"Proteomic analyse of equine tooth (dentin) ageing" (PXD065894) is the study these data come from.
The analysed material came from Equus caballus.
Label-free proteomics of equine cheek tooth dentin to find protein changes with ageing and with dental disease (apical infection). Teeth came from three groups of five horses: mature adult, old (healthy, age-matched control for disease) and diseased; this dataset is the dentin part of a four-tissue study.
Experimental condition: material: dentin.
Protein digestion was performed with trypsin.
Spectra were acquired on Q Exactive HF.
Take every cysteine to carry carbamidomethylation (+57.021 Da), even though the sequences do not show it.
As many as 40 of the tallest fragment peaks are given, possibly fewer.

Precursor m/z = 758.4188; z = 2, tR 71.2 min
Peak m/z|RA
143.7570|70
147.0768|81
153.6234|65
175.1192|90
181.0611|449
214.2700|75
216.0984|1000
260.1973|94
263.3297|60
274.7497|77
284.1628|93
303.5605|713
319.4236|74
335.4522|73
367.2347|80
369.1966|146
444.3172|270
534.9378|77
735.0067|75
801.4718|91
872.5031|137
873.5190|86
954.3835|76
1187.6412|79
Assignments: 216.0984 [b2+]; 444.3172 [y4+]; 872.5031 [y8+]; 260.1973 [y2+]; 801.4718 [y7+]; 1187.6412 [y11+]
Matches: {"SQLDSLAQ(deam)EVALLK": "85%"}
Chemical formula: C66H114N16O24 | Intensity explained: 40% | Bond coverage: 6 of 13 | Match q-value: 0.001 | Source protein: C-type lectin domain family 3 member B (CLEC3B, A0A3Q2GT53) | Species: Equus caballus | Residues whose order the peaks leave open: S1-Q2, D4-L6, Q8-V10, A11-L12, L13-K14